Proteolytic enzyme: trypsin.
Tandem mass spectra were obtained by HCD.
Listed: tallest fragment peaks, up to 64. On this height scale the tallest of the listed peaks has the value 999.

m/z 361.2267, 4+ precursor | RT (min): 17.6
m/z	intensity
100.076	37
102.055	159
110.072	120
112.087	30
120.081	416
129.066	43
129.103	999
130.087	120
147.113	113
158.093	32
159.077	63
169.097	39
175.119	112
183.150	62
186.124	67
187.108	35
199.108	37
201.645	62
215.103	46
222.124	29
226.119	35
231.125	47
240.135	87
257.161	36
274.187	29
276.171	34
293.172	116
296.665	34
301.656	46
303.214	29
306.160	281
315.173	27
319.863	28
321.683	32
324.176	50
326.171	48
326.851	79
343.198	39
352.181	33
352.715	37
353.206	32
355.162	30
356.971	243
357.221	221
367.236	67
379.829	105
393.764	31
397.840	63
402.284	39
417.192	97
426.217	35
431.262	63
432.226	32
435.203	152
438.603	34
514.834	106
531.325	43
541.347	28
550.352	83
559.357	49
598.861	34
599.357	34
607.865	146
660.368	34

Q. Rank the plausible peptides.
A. KVDAGGKVKKGNLK
Posterior probability: 0.99

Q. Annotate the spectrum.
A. 129.103 [y1-H2O]; 356.971 [prec-NH3⁴⁺]; 357.221 [prec-NH3⁴⁺+i]; 607.865 [y12²⁺]; 130.087 [y1-NH3]; 147.113 [y1]; 514.834 [y10²⁺]; 550.352 [y11²⁺]; 367.236 [y11³⁺]; 431.262 [y4]; 559.357 [y5]; 326.171 [b3-NH3]; 343.198 [b3]; 199.108 [b4-NH3²⁺]; 599.357 [y12-NH3²⁺]; 438.603 [y13³⁺]; 598.861 [y12-H2O²⁺]; 393.764 [y7²⁺]

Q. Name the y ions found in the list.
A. y1, y4, y5, y7, y10, y11, y12 and y13.

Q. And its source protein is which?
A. Large ribosomal subunit protein eL6 (RPL6, Q02878), residues 20 to 33.